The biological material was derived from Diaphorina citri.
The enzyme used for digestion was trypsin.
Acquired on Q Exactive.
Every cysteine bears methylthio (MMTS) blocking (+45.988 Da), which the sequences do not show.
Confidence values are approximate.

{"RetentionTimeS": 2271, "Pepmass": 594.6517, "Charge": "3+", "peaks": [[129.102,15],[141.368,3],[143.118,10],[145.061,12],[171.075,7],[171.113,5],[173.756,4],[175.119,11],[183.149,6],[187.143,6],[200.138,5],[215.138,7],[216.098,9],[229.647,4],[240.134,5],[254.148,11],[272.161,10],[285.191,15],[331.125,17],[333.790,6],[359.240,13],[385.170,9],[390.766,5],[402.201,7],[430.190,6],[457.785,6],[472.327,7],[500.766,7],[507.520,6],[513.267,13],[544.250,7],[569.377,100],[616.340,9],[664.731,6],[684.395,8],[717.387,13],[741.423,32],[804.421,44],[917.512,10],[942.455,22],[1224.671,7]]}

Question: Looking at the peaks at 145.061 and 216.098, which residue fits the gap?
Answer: Observed 71.037, residue mass 71.037, matched to alanine (A).

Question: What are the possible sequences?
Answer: SGADVKPSAEVGDPLALR [secure]

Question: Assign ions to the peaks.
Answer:
b2	145.061
y1	175.119
b3	216.098
y5++	285.191
b4	331.125
y3	359.240
PSAE internal	385.170
a5	402.201
b5	430.190
y4	472.327
y5	569.377
y6	684.395
y7	741.423
b17++	804.421
b10	942.455
y12	1224.671

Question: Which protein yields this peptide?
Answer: Uncharacterized protein LOC103523349 (LOC103523349, A0A1S3DS45), residues 123 to 140.